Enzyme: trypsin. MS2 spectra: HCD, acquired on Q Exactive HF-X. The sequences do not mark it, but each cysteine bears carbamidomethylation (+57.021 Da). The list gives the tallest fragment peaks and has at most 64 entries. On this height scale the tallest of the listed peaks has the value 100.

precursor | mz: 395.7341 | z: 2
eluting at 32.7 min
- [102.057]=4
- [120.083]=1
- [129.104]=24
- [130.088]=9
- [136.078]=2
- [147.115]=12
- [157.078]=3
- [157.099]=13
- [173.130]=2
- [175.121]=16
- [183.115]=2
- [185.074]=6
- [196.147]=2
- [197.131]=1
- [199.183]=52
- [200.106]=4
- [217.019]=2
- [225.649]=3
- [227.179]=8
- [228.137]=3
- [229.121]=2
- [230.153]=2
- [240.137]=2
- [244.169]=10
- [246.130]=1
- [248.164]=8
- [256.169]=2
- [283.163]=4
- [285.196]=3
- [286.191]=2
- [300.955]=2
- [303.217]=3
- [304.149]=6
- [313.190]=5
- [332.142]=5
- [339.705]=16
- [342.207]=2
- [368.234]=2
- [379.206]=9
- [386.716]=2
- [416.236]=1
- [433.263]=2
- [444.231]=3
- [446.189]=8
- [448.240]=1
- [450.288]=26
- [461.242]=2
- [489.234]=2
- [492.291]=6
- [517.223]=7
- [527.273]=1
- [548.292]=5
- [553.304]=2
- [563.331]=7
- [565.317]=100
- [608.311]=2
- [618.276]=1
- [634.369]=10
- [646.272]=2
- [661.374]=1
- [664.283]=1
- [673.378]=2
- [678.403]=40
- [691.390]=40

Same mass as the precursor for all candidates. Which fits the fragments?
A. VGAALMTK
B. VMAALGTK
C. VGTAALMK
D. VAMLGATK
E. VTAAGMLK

Option: A; peptide: VGAALMTK.

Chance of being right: 99%
Explained peaks:
m/z 129.104: a2
m/z 130.088: y1-17
m/z 147.115: y1
m/z 157.099: b2
m/z 200.106: int(GAA)
m/z 228.137: b3
m/z 230.153: y2-18
m/z 248.164: y2
m/z 256.169: int(AAL)
m/z 313.190: int(GAAL)
m/z 379.206: y3
m/z 492.291: y4
m/z 563.331: y5
m/z 634.369: y6
m/z 673.378: y7-18
m/z 691.390: y7